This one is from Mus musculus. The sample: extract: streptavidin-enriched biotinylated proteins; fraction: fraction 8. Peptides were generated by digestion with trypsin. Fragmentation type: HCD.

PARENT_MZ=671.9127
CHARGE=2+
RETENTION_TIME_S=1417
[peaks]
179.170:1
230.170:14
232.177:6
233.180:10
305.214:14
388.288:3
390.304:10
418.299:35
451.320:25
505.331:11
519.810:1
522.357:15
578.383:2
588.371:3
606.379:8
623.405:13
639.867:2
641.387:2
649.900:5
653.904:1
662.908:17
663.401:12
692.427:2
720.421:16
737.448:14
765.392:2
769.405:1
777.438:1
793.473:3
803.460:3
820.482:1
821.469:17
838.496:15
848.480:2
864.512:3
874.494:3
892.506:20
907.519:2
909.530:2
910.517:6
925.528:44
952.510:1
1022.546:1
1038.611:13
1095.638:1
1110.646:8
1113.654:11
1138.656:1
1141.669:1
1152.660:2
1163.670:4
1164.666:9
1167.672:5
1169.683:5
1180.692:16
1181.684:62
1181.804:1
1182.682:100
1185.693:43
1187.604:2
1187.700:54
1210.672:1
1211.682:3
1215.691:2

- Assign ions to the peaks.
  451.32 = y1; 522.36 = y2; 623.41 = y3; 737.45 = y4; 838.50 = y5; 925.53 = y6; 418.30 = b1; 505.33 = b2; 606.38 = b3; 720.42 = b4; 821.47 = b5; 892.51 = b6; 820.48 = y5-H2O; 907.52 = y6-H2O; 588.37 = b3-H2O; 803.46 = b5-H2O; 874.49 = b6-H2O; 390.30 = a1; 578.38 = a3; 692.43 = a4; 793.47 = a5; 864.51 = a6; 662.91 = precursor-H2O^2; 663.40 = precursor-NH3^2; 305.21 = cleaved tag

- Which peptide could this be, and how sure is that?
  (tmtpro)-LSTNTAK(tmtpro) (confidence 0.99)

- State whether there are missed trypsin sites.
  Missed cleavages: none.

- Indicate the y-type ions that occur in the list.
  y1, y2, y3, y4, y5 and y6.

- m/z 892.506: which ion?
  m/z 892.506 is assigned as b6, that is, the first 6 residues (LSTNTA), charge 1+.